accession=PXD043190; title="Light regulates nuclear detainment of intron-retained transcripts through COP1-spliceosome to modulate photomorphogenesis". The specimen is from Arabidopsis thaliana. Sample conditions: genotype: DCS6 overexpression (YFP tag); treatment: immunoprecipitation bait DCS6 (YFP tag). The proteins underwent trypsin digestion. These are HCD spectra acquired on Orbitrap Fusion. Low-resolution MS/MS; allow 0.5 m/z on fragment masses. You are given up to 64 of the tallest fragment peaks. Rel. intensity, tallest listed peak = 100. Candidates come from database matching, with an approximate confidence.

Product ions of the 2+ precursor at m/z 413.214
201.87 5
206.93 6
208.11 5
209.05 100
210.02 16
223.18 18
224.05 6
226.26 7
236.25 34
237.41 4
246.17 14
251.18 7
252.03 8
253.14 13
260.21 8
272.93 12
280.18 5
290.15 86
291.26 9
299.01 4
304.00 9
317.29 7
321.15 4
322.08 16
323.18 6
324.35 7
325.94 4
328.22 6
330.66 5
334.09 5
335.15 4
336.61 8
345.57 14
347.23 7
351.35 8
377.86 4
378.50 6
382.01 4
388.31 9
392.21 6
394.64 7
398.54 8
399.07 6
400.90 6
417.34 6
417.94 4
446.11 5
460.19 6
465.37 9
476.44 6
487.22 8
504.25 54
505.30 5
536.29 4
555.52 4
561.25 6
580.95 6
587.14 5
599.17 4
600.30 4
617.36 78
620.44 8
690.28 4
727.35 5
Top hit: AHIVDDR
Chance of being right: 98%
Elemental formula: C34H56N12O12; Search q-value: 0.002; Measured neutral mass: 824.413 Da
Marked peaks: 290.15 is y2 +DR, 504.25 is y4 +VD, 617.36 is y5 +I, 209.05 is b2 +AH, 322.08 is b3 +I, 536.29 is b5 +VD, 487.22 is y4-NH3, 505.30 is y4+i